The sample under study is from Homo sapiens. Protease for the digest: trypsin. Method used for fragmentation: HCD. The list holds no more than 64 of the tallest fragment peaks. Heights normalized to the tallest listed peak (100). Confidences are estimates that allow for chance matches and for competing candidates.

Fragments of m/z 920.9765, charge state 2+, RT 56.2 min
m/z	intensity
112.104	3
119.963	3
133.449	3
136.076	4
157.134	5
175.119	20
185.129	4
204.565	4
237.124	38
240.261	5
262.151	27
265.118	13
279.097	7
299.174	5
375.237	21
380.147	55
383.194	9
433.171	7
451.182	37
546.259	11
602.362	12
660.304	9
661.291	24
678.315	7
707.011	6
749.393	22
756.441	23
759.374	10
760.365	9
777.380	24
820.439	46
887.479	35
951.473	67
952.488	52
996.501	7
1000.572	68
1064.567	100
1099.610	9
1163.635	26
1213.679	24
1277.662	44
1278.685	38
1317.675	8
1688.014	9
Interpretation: TYDALNVLMAM[+15.9949]NIISR 0.99
PTMs: oxidation on M11
Molecular formula: C79H133N21O25S2
Calculated monoisotopic mass: 1839.9223 Da
Intensity explained: 77%
Bonds covered: 13 of 15
Protein: Transcription factor Dp family member 3 (TFDP3, Q5H9I0)
Location: 164-179
Species: Homo sapiens
Neutral mass: 1839.938 Da
Ions assigned:
112.104	3	?
119.963	3	?
133.449	3	?
136.076	4	immonium Y
157.134	5	int(AL-CO)
175.119	20	y1
185.129	4	int(AL)
204.565	4	?
237.124	38	a2
240.261	5	?
262.151	27	y2
265.118	13	b2
279.097	7	int(YD)
299.174	5	int(ALN)
375.237	21	y3
380.147	55	b3
383.194	9	?
433.171	7	b4-H2O
451.182	37	b4
546.259	11	b5-H2O
602.362	12	y5
660.304	9	b6-H2O
661.291	24	b6-NH3
678.315	7	b6
707.011	6	?
749.393	22	y6
756.441	23	y7-CH4SO
759.374	10	b7-H2O
760.365	9	b7-NH3
777.380	24	b7
820.439	46	y7
887.479	35	y8-CH4SO
951.473	67	y8
952.488	52	?
996.501	7	?
1000.572	68	?
1064.567	100	y9
1099.610	9	?
1163.635	26	y10
1213.679	24	y11-CH4SO
1277.662	44	y11
1278.685	38	?
1317.675	8	?
1688.014	9	?